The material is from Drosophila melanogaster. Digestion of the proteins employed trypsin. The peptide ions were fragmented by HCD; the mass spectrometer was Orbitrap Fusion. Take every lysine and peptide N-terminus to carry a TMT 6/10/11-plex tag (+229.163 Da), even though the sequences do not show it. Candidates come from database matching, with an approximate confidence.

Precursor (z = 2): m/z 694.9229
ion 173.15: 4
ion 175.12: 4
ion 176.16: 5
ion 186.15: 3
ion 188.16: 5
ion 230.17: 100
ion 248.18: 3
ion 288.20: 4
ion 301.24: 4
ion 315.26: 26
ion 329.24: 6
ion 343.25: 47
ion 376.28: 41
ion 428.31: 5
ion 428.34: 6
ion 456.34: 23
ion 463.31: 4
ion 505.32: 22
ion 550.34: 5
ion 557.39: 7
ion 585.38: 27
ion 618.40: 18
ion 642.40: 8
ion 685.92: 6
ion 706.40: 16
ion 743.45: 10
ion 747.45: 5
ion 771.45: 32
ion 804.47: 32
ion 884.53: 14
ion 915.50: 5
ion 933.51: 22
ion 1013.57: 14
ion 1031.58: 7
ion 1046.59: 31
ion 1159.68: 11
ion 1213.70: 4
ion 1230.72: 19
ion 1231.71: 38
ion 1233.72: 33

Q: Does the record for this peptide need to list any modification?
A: Modifications to report: none.

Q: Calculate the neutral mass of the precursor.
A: Multiplying (m/z − 1.00728) by 2 gives a neutral mass of 1387.831 Da.

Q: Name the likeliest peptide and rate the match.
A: LLEGEIEK
Conf.: confident
Not ruled out: none close

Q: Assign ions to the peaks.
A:
y1 376.28
y2 505.32
y3 618.40
y4 747.45
y5 804.47
y6 933.51
y7 1046.59
b1 343.25
b2 456.34
b3 585.38
b4 642.40
b5 771.45
b6 884.53
b7 1013.57
y6-H2O 915.50
a1 315.26
a2 428.34
a3 557.39
a5 743.45
precursor-H2O²⁺ 685.92
tag ion 230.17

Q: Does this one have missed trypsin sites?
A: No site was missed.

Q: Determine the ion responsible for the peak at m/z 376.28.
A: That's y1 at m/z 376.28, in other words the last residue (K), charge 1+.

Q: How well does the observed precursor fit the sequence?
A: m/z calculated: 694.9237. Resulting error: -1.1 ppm.